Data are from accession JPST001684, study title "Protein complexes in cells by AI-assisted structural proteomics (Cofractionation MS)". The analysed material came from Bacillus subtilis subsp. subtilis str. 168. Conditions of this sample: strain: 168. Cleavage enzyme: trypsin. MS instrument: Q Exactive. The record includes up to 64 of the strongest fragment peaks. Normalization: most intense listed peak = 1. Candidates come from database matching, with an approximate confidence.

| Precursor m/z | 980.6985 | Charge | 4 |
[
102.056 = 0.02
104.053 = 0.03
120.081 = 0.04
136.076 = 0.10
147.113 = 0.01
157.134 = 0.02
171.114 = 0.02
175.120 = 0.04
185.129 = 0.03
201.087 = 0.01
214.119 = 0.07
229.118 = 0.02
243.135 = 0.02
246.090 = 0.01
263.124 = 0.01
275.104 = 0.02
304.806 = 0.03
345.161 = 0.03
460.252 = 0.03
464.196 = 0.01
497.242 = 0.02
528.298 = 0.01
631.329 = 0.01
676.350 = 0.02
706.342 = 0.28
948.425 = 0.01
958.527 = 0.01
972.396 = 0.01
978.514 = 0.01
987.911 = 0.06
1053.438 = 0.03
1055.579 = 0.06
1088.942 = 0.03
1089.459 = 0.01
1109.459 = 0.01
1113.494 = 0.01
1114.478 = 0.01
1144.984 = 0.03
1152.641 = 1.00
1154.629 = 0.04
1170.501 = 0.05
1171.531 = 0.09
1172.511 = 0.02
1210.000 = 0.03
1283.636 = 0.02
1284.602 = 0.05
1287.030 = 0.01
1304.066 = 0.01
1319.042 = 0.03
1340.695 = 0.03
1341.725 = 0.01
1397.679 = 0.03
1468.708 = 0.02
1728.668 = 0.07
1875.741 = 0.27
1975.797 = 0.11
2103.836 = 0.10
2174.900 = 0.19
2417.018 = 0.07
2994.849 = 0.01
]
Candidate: EREAGNDEAHLM[+15.9949]DEDFVEALEYGMPPTGGLGIGIDR
Confidence: 90%
Molecular formula: C166H255N45O61S2; Bond coverage: 15 of 35; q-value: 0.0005; From protein: Lysine--tRNA ligase (lysS, P37477); Location: 441-476
Fragment annotation: 102.056 a1; 104.053 immonium M; 120.081 immonium F; 136.076 immonium Y; 157.134 internal-AL-CO; 171.114 internal-GL; 175.120 y1; 185.129 internal-AL; 201.087 internal-EA; 229.118 internal-VE; 243.135 internal-LE; 263.124 b5-H2O^2+; 460.252 y4; 528.298 y11^2+; 958.527 y10; 972.396 b9; 987.911 b17^2+; 1055.579 y11; 1109.459 b10; 1152.641 y12; 1319.042 b23^2+; 1340.695 y14; 1728.668 b15; 1875.741 b16; 2103.836 b18; 2174.900 b19; 2417.018 b21